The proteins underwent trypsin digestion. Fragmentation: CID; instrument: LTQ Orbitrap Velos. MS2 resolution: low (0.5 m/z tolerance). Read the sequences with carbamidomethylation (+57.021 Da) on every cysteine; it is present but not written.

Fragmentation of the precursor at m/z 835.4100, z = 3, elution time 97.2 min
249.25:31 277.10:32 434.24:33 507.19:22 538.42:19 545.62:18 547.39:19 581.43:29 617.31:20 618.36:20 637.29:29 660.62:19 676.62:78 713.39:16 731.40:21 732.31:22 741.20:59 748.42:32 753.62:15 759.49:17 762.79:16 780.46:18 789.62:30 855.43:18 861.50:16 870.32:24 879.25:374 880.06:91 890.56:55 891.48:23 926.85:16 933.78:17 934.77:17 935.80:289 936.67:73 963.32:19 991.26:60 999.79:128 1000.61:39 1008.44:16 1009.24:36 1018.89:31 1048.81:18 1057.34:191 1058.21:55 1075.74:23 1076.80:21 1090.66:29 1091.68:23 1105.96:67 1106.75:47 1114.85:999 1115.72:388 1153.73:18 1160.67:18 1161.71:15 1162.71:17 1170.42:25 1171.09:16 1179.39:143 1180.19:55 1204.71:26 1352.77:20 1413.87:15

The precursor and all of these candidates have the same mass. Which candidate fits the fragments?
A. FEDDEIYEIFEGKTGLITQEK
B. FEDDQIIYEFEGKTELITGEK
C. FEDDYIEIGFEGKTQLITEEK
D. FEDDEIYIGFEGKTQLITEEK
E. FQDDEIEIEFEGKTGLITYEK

Choice B (FEDDQIIYEFEGKTELITGEK). For the b and y ions, the match counts are 11 for A, 22 for B, 9 for C, 9 for D and 9 for E.

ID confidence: 0.99
Interpreted peaks: 249.25: a_2, 277.10: b_2, 434.24: y_4, 507.19: b_4, 676.62: y_12^2, 731.40: b_6-NH3, 741.20: y_13^2, 748.42: b_6, 789.62: y_7, 879.25: y_15^2, 890.56: y_8, 891.48: y_8 iso1, 935.80: y_16^2, 999.79: y_17^2, 1057.34: y_18^2, 1075.74: y_10, 1114.85: y_19^2, 1179.39: y_20^2, 1204.71: y_11